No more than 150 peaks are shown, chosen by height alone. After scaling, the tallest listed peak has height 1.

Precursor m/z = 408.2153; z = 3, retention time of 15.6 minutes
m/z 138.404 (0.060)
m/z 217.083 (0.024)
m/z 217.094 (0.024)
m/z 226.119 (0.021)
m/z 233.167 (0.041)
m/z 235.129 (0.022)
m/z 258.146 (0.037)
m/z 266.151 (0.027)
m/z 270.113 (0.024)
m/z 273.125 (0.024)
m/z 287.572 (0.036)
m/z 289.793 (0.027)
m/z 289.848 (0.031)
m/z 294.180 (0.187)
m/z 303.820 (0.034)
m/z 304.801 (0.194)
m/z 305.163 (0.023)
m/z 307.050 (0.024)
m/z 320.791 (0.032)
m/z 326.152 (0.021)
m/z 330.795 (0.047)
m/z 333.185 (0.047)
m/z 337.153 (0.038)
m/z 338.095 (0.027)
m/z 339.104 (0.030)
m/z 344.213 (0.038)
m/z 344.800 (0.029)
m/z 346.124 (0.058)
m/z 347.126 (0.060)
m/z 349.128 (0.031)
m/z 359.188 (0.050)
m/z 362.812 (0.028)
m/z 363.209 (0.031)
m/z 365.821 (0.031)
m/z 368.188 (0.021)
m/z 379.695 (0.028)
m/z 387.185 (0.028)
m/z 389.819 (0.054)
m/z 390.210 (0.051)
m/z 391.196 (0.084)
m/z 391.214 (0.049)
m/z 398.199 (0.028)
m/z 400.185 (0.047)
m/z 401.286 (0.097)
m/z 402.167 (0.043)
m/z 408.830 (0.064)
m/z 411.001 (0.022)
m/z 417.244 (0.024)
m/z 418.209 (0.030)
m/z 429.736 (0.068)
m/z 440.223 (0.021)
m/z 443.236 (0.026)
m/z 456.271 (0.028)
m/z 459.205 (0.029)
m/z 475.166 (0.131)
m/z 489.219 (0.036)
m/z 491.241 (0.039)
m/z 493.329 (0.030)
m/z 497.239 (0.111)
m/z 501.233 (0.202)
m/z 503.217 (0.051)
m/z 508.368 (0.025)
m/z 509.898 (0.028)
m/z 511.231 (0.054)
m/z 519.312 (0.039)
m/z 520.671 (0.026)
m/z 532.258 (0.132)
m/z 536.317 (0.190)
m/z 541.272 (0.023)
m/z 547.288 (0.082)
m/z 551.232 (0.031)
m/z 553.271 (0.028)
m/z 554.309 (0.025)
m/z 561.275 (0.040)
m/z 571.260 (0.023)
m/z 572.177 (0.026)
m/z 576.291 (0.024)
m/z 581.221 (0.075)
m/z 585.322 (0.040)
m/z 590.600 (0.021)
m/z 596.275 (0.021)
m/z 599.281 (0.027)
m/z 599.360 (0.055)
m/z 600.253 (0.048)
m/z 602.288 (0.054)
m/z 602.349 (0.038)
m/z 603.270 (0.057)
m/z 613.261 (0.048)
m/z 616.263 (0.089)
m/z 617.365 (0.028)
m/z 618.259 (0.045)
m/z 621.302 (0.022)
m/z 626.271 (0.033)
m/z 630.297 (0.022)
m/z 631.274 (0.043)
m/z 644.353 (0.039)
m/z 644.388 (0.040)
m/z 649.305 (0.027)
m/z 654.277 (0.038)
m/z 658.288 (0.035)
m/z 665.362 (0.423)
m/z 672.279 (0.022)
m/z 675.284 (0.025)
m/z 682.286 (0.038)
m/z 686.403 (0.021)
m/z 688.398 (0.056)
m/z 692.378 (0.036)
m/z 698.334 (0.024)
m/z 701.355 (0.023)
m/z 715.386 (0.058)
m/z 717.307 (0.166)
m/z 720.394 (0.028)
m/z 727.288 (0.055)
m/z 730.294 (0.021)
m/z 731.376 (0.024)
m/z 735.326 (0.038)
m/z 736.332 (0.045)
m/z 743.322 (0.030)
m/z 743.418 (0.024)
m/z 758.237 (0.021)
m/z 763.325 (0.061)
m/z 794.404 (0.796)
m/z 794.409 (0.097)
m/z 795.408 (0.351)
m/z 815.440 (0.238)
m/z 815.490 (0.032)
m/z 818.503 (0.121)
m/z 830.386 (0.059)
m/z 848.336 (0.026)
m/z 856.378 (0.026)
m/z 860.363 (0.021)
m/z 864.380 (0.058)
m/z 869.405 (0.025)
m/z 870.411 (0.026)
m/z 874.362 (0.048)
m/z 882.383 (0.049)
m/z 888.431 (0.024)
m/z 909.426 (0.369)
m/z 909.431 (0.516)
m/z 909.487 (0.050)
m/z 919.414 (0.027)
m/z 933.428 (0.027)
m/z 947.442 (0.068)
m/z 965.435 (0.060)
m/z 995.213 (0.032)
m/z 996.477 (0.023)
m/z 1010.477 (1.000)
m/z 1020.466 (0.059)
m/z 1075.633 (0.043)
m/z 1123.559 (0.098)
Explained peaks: 294.180 y2 +FK | 536.317 y4 +KN | 665.362 y5 +E | 333.185 y5 2+ | 794.404 y6 +E | 909.431 y7 +D | 1010.477 y8 +T | 1123.559 y9 +I | 390.210 y3-H2O | 391.196 y3-NH3 | 217.083 int TD | 258.146 int EK | 346.124 int TDE | 387.185 int EEK | 459.205 int ITDE | 475.166 int TDEE | 501.233 int EEKN | 795.408 y6 isotope
Proposed peptide: VITDEEKNFK - 0.99
PTMs: none
Calculated monoisotopic mass: 1221.6241 Da
Intensity explained: 41%
Cleavages seen: 7 of 9
Observed mass: 1221.624 Da
Stretches of unproven order: K7-N8, F9-K10

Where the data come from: This sample is of Sus scrofa domesticus origin. The study characterises the African swine fever virus protein pI73R in wild boar lung cells. Cells overexpressing pI73R-GFP or GFP alone were compared by whole-proteome analysis, and GFP-trap affinity purification was used to map pI73R interactors in mock-infected and ASFV-infected cells. The sample: strain: WSL (wild boar lung cell line); material: cells; genotype: overexpression of ASFV pI73R-GFP. Enzyme used for proteolysis: trypsin. Instrument of acquisition: timsTOF Pro.